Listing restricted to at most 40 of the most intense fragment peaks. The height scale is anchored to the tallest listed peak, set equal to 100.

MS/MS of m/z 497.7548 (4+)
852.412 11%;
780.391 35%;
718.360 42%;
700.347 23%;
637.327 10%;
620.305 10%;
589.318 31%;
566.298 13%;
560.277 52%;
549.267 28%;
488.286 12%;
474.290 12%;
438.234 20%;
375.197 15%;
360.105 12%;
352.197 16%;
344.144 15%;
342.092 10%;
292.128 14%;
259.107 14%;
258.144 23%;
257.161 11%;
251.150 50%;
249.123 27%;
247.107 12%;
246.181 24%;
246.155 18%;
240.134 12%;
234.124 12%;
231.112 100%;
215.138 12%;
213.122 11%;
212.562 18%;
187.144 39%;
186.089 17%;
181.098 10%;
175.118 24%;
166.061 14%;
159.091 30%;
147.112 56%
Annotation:
  147.11 y1 +K
  438.23 y3 +YQ
  566.30 y4 +Q
  637.33 y5 +A
  251.15 b2 +LH
  352.20 b3 +T
  852.41 b7
  257.16 y2-18
  258.14 y2-17
  549.27 y4-17
  620.31 y5-17
Top candidate: LHTLEEEKEELAQYQK 90%
Calculated mass: 1986.9898 Da
Mass error: +0.1 ppm
Bond coverage: 7 of 15
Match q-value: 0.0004
Measured neutral mass: 1986.990 Da

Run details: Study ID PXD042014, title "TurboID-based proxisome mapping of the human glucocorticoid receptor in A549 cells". Sample origin: Homo sapiens. Proteins were digested with trypsin. MS instrument: Q Exactive HF | fragmentation: HCD.